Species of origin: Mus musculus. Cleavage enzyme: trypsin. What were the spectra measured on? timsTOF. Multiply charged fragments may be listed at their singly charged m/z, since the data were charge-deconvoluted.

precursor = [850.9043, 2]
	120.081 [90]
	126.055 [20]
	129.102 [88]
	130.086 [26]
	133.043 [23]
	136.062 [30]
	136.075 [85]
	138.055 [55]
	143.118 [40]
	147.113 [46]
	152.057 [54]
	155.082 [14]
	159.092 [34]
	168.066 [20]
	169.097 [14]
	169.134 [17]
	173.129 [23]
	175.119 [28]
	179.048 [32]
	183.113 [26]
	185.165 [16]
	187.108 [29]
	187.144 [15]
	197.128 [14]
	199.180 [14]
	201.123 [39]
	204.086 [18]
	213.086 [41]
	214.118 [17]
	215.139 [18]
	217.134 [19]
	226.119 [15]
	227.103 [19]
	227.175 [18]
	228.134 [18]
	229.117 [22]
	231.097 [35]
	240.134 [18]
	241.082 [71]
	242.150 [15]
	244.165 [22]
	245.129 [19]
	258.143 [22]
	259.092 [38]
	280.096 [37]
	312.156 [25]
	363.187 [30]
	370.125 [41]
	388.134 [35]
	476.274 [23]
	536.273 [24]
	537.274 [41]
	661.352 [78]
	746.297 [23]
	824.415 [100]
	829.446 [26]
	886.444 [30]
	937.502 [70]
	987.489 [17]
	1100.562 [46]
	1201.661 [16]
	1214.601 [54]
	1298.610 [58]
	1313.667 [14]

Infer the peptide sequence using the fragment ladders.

A precursor at m/z 850.9043 with charge 2+ means a neutral mass of 1699.794 Da.

y series | from C-terminus | start H2O + H+ (19.018):
y1 147.113: +128.095 = K
y3 363.187: +216.074 = tentatively D + T, or E + S, order unknown
y4 476.274: +113.087 = L/I
y6 661.352: +185.078 = tentatively A + N, or G + Q, order unknown
y7 824.415: +163.063 = Y
y8 937.502: +113.087 = L/I
y9 1100.562: +163.060 = Y
y10 1214.601: +114.039 = N
y11 1313.667: +99.066 = V
MH+ exceeds the last y ion by 387.13, corresponding to an unresolved gap

b ladder (N-terminus first), start = proton (1.007):
b2 259.092: +258.085 = possibly E + E
b3 388.134: +129.042 = E

Reading, N- to C-terminus: [gap 258.085]EVNYLY[gap 185.078]L[gap 216.074]K (unresolved stretches are given as masses). Leu and Ile weigh the same, so both are written L.

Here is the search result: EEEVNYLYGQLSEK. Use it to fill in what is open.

Gap 258.085 -> EE (258.085)
Gap 185.078 -> GQ (185.080)
Gap 216.074 -> SE (216.075)
The peptide's calculated mass is 1699.794 Da.

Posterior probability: 0.99
Ion assignments:
- 147.113: y1+
- 363.187: y3+
- 476.274: y4+
- 661.352: y6+
- 824.415: y7+
- 937.502: y8+
- 1100.562: y9+
- 1214.601: y10+
- 1313.667: y11+
- 259.092: b2+
- 388.134: b3+
- 129.102: y1-H2O+
- 130.086: y1-NH3+
- 258.143: y2-H2O+
- 241.082: b2-H2O+
- 370.125: b3-H2O+
- 746.297: b6-H2O+
- 231.097: a2+
- 136.075: immonium Y